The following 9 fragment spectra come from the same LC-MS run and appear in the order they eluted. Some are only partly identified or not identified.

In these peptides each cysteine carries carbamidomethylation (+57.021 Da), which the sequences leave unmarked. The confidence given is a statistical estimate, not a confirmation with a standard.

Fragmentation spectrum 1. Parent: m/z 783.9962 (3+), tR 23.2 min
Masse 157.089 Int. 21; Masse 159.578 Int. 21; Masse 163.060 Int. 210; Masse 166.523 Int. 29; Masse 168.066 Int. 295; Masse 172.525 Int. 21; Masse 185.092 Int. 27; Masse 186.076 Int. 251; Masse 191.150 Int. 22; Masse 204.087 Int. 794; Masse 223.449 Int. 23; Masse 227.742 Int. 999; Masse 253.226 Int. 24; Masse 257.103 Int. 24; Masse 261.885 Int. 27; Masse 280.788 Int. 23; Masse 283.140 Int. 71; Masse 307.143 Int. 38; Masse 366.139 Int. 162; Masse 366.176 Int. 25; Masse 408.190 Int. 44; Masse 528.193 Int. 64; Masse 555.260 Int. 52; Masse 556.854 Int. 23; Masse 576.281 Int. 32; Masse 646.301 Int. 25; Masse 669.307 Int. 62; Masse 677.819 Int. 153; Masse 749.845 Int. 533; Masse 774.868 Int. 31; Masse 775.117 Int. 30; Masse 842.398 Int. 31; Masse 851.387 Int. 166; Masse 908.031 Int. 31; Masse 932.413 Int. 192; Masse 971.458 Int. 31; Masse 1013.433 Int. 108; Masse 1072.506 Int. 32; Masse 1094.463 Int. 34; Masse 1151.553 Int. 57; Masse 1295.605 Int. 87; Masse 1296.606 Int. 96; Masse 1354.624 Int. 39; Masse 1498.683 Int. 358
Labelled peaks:
307.143: y2 +CK
408.190: y3 +T
555.260: y4 +F
669.307: y5 +N
1151.553: y10
576.281: y10^2+
971.458: b10-H2O
168.066: ox HexNAc-2H2O
186.076: ox HexNAc-H2O
204.087: ox HexNAc
366.139: ox HexHexNAc
528.193: ox Hex2HexNAc
749.845: Y1^2+
851.387: Y2^2+
932.413: Y3^2+
1013.433: Y4^2+
1094.463: Y5^2+
1295.605: Y0
1498.683: Y1
185.092: internal SP
283.140: internal PGQ
1296.606: Y0 13C
Proposed peptide: GSPGQTVN(HexNAc2Hex4)FTCK (probable)
PTMs: an N-glycan of composition HexNAc2Hex4 on N8
Formula: C94H152N18O49S
Matched intensity: 66%
Cleavages seen: 5 of 11
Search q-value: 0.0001

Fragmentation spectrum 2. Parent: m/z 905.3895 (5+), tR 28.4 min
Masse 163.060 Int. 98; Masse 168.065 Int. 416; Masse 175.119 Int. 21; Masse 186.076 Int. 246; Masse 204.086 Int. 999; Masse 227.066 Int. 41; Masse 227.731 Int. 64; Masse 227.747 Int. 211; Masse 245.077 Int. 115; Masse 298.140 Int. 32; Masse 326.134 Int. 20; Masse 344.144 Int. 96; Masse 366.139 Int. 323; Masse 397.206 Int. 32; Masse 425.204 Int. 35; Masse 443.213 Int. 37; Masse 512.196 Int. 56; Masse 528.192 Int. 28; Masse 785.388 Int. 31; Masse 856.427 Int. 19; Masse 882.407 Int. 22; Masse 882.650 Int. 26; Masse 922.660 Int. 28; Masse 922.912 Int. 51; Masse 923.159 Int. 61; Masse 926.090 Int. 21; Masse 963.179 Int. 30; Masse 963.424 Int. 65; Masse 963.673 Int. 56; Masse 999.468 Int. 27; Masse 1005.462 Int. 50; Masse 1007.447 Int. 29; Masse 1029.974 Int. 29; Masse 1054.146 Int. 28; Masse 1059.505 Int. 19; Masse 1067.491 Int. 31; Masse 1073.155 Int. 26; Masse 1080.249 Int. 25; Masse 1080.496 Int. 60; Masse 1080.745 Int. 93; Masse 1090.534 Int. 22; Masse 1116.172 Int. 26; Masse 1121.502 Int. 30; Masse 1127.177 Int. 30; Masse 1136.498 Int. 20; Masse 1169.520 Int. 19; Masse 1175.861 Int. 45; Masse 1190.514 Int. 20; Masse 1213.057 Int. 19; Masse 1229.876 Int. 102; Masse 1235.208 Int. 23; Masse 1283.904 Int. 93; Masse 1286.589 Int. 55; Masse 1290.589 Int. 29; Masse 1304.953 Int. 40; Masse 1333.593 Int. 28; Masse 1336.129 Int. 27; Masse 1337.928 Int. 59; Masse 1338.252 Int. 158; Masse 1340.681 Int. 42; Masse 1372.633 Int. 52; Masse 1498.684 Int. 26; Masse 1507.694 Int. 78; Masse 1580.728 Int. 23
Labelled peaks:
175.119: y1 +R
856.427: y7
245.077: b2 +ED
344.144: b3 +V
443.213: b4 +V
227.066: b2-H2O
326.134: b3-H2O
425.204: b4-H2O
168.065: ox HexNAc-2H2O
186.076: ox HexNAc-H2O
204.086: ox HexNAc
366.139: ox HexHexNAc
512.196: ox HexHexNAcFuc
528.192: ox Hex2HexNAc
1005.462: Y1^3+
1054.146: Y1+Fuc^3+
1073.155: Y2^3+
1127.177: Y3^3+
1235.208: Y5^3+
1507.694: Y1^2+
1580.728: Y1+Fuc^2+
Proposed peptide: EDVVFTCQVEHDSQPAITENHTVR, glycosylated (about 1712 Da of glycan, composition uncertain) (probable)

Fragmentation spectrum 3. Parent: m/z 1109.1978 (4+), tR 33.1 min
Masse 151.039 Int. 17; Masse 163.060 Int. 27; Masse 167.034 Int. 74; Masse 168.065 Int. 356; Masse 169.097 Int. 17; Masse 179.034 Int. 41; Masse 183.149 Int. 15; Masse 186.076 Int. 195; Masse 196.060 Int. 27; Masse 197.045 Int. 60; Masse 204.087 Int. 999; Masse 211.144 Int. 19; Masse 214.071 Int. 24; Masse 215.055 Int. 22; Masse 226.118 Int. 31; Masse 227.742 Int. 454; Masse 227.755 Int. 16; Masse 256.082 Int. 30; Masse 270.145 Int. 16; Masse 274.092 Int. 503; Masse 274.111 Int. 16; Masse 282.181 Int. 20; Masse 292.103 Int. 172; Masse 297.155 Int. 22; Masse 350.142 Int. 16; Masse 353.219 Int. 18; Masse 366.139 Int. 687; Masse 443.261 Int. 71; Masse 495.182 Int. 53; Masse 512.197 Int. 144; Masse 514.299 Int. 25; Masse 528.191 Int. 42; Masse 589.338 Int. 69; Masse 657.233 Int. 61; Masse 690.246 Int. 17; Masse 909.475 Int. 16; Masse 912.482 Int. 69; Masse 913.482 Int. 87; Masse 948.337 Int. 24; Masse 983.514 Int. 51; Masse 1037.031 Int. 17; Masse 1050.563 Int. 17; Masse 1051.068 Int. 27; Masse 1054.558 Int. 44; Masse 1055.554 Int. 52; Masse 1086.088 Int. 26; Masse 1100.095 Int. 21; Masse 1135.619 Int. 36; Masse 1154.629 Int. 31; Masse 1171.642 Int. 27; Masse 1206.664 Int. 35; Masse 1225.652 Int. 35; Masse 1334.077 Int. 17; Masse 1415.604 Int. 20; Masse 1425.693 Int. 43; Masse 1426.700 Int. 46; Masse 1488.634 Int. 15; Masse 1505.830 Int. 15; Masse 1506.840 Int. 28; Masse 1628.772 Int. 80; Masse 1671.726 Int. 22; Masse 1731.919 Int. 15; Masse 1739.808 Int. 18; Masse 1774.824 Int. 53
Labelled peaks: -
Proposed peptide: none found

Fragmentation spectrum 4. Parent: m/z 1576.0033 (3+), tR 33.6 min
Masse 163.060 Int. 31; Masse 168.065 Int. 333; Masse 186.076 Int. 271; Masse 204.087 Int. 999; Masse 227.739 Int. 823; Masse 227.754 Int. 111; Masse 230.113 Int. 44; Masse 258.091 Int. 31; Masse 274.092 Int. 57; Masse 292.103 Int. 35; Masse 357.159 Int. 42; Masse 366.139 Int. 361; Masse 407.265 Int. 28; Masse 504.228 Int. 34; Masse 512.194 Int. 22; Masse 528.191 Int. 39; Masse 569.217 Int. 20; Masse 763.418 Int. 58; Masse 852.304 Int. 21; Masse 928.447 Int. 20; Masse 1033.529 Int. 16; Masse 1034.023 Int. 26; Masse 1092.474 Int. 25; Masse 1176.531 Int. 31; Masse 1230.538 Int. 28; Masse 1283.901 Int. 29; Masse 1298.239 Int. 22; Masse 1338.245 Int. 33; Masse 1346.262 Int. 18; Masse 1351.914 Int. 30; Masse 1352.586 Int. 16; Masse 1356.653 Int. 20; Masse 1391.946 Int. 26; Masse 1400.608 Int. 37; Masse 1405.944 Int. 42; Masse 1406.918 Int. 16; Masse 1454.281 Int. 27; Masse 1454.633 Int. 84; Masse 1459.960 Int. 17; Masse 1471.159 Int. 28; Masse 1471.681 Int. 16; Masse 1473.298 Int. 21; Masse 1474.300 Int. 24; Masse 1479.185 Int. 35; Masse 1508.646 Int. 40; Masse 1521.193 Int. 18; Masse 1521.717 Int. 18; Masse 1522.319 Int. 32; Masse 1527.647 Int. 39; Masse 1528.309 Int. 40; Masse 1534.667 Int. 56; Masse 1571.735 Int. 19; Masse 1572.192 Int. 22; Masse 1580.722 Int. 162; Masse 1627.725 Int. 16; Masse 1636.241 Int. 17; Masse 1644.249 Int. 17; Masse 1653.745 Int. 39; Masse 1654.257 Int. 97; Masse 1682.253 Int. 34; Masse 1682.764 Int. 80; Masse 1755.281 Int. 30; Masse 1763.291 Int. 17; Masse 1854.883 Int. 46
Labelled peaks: -
Proposed peptide: no reliable match

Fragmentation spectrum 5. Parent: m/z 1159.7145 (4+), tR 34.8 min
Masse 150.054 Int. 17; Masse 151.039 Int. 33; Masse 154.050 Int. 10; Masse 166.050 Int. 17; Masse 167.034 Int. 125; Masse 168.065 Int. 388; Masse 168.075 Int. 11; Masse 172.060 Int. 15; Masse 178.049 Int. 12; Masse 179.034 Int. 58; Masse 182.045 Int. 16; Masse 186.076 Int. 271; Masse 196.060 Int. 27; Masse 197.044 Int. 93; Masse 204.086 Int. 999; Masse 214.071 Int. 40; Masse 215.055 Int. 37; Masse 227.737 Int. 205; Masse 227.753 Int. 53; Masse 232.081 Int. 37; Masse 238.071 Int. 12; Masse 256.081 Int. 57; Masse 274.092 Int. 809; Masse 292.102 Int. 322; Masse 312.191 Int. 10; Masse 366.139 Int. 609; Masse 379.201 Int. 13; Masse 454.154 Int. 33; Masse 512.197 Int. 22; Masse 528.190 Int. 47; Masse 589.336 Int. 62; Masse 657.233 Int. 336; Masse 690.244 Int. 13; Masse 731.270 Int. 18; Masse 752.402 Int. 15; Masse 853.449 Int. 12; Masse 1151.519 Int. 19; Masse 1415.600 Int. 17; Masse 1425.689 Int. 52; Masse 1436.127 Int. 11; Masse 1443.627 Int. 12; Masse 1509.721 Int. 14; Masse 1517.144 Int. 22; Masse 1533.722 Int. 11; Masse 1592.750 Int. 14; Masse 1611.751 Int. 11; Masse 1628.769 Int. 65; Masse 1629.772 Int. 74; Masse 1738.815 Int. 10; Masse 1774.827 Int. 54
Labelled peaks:
379.201: y3 +TMK
589.336: y5 +PL
752.402: y6 +Y
853.449: y7 +T
168.065: ox HexNAc-2H2O
186.076: ox HexNAc-H2O
204.086: ox HexNAc
274.092: ox NeuAc-H2O
292.102: ox NeuAc
366.139: ox HexHexNAc
512.197: ox HexHexNAcFuc
528.190: ox Hex2HexNAc
657.233: ox HexHexNAcNeuAc
1425.689: Y0
1628.769: Y1
1774.827: Y1+Fuc
312.191: internal PLT
1629.772: Y1 13C
Proposed peptide: N(HexNAc6Hex6Fuc1NeuAc3)ESLETYPLTMK (probable)
PTMs: an N-glycan of composition HexNAc6Hex6Fuc1NeuAc3 on N1
Formula: C185H299N23O110S
Matched intensity: 79%
Cleavages seen: 4 of 11
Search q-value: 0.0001

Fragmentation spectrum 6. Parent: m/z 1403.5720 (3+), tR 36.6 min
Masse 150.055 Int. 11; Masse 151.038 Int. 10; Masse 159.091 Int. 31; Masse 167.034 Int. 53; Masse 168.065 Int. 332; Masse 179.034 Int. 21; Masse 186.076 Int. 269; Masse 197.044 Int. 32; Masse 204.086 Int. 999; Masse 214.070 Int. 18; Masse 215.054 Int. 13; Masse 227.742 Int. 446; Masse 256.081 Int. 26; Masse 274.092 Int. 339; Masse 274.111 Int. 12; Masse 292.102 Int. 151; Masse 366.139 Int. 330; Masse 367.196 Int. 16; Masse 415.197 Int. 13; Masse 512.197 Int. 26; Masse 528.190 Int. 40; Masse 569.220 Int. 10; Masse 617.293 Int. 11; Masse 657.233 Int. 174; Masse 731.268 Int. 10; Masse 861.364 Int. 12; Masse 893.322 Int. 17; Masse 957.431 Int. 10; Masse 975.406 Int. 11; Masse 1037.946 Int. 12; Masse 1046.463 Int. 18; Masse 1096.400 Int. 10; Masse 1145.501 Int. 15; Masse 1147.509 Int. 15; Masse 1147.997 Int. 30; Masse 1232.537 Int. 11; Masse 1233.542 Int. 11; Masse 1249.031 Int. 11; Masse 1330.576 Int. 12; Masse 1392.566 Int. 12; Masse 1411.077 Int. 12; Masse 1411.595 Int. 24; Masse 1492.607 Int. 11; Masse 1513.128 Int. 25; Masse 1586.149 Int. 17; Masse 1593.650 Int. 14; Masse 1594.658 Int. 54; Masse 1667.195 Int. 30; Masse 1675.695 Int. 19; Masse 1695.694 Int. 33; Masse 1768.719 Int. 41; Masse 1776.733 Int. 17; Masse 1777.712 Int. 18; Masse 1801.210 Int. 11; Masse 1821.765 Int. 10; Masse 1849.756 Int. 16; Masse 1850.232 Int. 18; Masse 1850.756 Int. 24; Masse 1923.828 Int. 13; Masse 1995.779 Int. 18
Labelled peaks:
367.196: y3 +GYK
617.293: y5 +SY
861.364: y7 +DE
975.406: y8 +N
1145.501: y10 +GL
1232.537: y11 +S
1392.566: y12 +C
415.197: b3 +LDW
168.065: ox HexNAc-2H2O
186.076: ox HexNAc-H2O
204.086: ox HexNAc
366.139: ox HexHexNAc
512.197: ox HexHexNAcFuc
528.190: ox Hex2HexNAc
1147.509: Y1^2+
1249.031: Y2^2+
1411.077: Y4^2+
159.091: imm. W
1233.542: y11 13C
Proposed peptide: LDWLGNCSGLNDESYGYK plus an N-glycan near 2118 Da; its composition is open (probable)

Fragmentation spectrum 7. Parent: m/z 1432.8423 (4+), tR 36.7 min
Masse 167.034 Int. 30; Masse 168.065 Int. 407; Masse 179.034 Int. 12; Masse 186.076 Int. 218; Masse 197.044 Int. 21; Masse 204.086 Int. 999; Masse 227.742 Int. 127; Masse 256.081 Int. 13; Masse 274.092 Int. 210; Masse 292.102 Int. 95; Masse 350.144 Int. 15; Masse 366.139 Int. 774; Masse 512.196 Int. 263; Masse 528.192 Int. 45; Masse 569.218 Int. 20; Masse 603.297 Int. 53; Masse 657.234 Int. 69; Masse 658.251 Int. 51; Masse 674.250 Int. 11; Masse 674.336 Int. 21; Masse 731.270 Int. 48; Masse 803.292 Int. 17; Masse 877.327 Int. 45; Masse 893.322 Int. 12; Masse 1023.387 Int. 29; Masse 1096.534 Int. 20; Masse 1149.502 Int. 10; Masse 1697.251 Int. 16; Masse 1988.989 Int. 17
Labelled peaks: -
Proposed peptide: not identified

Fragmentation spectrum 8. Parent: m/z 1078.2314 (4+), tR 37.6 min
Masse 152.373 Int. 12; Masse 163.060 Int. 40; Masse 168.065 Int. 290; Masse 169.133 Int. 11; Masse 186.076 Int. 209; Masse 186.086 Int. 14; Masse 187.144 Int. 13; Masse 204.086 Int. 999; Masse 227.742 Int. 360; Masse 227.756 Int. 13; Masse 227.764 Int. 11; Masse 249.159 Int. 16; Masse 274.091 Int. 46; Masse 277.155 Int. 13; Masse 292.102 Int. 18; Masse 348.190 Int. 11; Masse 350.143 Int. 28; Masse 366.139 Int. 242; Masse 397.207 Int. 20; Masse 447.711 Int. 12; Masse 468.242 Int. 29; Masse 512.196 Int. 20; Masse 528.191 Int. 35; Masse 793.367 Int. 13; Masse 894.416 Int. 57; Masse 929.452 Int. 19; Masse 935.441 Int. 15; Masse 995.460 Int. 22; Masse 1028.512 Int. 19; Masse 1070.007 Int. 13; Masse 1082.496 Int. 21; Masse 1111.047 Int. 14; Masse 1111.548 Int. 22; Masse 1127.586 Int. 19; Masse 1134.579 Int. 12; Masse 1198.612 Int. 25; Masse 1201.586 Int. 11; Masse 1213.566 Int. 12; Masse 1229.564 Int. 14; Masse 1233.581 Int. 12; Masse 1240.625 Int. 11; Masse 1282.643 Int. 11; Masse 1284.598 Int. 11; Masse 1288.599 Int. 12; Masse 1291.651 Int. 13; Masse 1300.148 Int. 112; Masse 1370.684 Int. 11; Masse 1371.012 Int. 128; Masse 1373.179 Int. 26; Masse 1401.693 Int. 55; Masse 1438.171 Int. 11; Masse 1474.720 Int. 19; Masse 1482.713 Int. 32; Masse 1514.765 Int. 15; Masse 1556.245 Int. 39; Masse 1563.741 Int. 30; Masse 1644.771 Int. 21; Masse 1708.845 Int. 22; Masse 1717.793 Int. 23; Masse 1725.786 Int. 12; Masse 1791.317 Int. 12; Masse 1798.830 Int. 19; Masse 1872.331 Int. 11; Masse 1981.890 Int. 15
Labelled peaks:
468.242: y4
277.155: b2 +YI
929.452: b7
1028.512: b8 +V
1127.586: b9 +V
1198.612: b10 +A
249.159: a2
168.065: ox HexNAc-2H2O
186.076: ox HexNAc-H2O
204.086: ox HexNAc
274.091: ox NeuAc-H2O
292.102: ox NeuAc
366.139: ox HexHexNAc
528.191: ox Hex2HexNAc
1300.148: Y1^2+
1401.693: Y2^2+
1482.713: Y3^2+
1563.741: Y4^2+
1644.771: Y5^2+
Proposed peptide: YIITWDHVVALSNESTVTGYK carrying about 1914 Da of N-glycan of unsettled composition (probable)

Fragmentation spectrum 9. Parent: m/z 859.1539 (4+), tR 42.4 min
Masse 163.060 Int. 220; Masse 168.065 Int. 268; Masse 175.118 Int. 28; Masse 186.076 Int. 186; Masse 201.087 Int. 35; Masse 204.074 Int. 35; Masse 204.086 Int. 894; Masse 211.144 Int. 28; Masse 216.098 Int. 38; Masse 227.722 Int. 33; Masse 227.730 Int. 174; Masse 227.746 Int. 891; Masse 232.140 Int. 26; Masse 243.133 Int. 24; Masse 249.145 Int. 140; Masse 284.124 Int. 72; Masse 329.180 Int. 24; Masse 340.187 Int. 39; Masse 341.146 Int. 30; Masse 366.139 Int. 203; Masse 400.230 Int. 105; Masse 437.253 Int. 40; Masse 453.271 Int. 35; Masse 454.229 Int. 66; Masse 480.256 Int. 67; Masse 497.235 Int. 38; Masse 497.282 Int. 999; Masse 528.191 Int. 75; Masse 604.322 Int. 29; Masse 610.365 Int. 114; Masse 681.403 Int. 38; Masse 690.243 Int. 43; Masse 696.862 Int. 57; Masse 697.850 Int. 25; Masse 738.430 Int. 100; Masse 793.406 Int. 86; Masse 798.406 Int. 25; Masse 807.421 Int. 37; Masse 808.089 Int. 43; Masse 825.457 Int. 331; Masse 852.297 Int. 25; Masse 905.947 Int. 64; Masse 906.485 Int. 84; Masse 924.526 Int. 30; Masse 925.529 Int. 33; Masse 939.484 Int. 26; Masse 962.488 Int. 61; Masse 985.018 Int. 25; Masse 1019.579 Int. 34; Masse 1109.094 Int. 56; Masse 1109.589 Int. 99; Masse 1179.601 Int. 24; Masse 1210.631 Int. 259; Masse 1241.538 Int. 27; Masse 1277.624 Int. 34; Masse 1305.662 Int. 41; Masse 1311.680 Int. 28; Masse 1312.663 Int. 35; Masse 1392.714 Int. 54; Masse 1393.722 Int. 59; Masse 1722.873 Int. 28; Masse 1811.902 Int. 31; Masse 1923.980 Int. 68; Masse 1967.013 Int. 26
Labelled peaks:
175.118: y1 +R
232.140: y2 +G
400.230: y4 +PA
497.282: y5 +P
249.145: y5^2+
610.365: y6 +L
681.403: y7 +A
738.430: y8 +G
825.457: y9 +S
924.526: y10 +V
1311.680: y13 +LCN
454.229: b5
793.406: b8 +PLE
906.485: b9 +L
1019.579: b10 +L
1179.601: b11 +C
1392.714: b13 +NV
480.256: y5-NH3
168.065: ox HexNAc-2H2O
186.076: ox HexNAc-H2O
204.086: ox HexNAc
366.139: ox HexHexNAc
528.191: ox Hex2HexNAc
807.421: Y1^3+
1109.094: Y0^2+
1210.631: Y1^2+
211.144: internal PL
216.098: internal SGA
243.133: internal LE
284.124: internal PGE
329.180: internal SGAL
340.187: internal EPL
341.146: internal GPGE
453.271: internal PLEL
925.529: y10 13C
1109.589: Y0^2+ 13C
1393.722: b13 13C
Proposed peptide: IGPGEPLELLCN(HexNAc2Hex5)VSGALPPAGR (probable)
PTMs: an N-glycan of composition HexNAc2Hex5 on N12
Formula: C143H237N29O65S
Matched intensity: 69%
Cleavages seen: 14 of 21
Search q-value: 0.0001

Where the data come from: Cleavage enzyme: trypsin. Fragmented by HCD.